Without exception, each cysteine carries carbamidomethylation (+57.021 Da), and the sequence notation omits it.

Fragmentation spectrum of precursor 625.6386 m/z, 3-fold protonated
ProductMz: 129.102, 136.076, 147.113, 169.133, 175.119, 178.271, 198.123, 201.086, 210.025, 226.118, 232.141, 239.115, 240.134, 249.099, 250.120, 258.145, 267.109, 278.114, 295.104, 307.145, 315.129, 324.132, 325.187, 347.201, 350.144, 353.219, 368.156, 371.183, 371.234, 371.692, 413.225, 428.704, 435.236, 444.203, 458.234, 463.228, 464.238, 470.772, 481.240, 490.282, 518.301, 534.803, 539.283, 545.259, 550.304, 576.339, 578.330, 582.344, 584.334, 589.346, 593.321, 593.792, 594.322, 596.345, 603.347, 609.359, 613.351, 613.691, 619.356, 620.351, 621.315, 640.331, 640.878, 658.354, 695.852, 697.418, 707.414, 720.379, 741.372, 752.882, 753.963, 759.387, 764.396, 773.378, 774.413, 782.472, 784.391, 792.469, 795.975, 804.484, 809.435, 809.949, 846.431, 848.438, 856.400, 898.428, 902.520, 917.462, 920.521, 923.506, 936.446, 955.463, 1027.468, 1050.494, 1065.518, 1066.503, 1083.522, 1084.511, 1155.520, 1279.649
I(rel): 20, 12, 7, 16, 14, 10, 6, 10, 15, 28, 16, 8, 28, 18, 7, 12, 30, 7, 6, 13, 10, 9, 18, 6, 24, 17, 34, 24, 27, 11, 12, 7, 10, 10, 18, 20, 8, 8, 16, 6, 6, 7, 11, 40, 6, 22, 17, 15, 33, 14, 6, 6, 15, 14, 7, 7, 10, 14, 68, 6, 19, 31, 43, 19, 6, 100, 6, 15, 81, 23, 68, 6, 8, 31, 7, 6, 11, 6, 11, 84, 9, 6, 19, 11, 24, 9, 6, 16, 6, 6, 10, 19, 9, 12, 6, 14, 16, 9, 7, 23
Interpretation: RFSVMYNEQMASQKR - 90%
Modified residues: none
Chemical formula: C79H127N25O24S2
Monoisotopic mass: 1873.8927 Da
Precursor error: +0.7 ppm
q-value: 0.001
Protein match: UbiE1 (Tmt1a, Q1XG79)
Taxon: Mus musculus
Observed mass: 1873.894 Da
Ions assigned:
- 175.119: y1
- 518.301: y4
- 589.346: y5
- 720.379: y6
- 848.438: y7
- 490.282: b4
- 621.315: b5
- 784.391: b6
- 898.428: b7
- 1027.468: b8
- 1155.520: b9
- 593.321: a5
- 136.076: imm Y
Probably mixed in: EKLPQPVQVDPVTHCK [z=3] - y1 147.113, b2 258.145, y2 307.145, y3 444.203, b5 596.345, y6 741.372, y7 856.400, b8 920.521, y8 955.463, y9 1083.522, y11 1279.649

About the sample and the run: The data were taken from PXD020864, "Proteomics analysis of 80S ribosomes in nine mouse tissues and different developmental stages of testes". Sample origin: Mus musculus. Conditions of this sample: material: kidney; time: adult; extract: 80S ribosome (monosome) proteins. The proteins underwent trypsin digestion. Setup: Orbitrap Fusion Lumos, HCD.